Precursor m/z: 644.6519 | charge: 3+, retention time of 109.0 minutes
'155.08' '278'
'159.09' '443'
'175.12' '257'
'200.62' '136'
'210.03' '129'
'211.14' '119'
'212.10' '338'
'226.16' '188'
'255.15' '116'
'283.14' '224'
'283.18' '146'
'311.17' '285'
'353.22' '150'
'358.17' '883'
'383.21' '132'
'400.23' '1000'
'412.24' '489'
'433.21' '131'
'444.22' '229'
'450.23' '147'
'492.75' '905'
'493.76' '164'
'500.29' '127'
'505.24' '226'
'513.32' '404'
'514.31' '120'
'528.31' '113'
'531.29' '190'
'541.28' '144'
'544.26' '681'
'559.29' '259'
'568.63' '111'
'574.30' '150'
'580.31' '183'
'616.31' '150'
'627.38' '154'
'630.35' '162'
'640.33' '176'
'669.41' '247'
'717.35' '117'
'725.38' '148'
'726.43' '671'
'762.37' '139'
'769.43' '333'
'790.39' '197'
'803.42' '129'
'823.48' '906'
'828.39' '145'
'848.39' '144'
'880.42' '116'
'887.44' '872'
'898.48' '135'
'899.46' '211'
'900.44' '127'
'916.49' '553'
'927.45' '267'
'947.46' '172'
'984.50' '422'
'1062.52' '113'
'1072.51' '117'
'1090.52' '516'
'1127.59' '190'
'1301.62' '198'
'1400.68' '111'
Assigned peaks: 175.12 is y1, 531.29 is y4, 790.39 is y6, 887.44 is y7, 444.22 is y7^2, 984.50 is y8, 492.75 is y8^2, 762.37 is b7, 383.21 is int VWP, 159.09 is imm. W
ID: TN(deam)AN(deam)FLVWPPC(cam)VEVQR
Conf.: probable
PTMs: deamidation on N2, deamidation on N4 and carbamidomethylation on C11
Formula: C87H130N22O26S
Theoretical neutral mass: 1930.9247 Da
From protein: Platelet-derived growth factor subunit B (PDGFB, P01127)
Observed mass: 1930.934 Da
Order not fixed by the main ion series: T1-V7, C11-V12, E13-Q15

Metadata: The sample material stems from Homo sapiens. Recorded for this sample: material: decellularized lung tissue. The digesting enzyme was trypsin. Tandem mass spectra were obtained on Orbitrap Fusion Lumos by means of HCD fragmentation.